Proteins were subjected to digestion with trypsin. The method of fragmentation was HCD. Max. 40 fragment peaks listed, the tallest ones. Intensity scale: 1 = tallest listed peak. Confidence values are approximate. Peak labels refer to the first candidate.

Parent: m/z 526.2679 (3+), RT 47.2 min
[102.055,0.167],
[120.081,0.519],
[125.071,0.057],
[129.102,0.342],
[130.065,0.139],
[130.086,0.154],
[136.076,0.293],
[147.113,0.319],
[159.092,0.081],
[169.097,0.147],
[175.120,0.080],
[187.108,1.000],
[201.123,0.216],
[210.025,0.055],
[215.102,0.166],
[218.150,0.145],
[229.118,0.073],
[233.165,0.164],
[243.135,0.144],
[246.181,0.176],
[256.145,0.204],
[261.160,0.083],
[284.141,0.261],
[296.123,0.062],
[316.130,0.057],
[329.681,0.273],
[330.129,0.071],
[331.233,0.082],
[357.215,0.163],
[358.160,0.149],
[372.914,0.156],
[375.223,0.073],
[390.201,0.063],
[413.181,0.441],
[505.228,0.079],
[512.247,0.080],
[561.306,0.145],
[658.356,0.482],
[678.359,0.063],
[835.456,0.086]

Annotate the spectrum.
147.113: y1, 246.181: y2, 375.223: y3, 561.306: y4, 658.356: y5, 329.681: y5^2, 261.160: b2, 390.201: b3, 129.102: y1-H2O, 130.086: y1-NH3, 357.215: y3-H2O, 233.165: a2, 413.181: int(PWE), 512.247: int(PWEV), 102.055: E immonium, 120.081: F immonium, 159.092: W immonium

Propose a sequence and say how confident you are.
FLEETEGIPWEVK
Reliability: 0.99

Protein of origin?
Dynein axonemal heavy chain 17 (DNAH17, Q9UFH2), residues 2972 to 2984.

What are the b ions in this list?
b2 and b3.

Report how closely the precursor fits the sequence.
Calculated m/z: 526.2680; error: -0.1 ppm.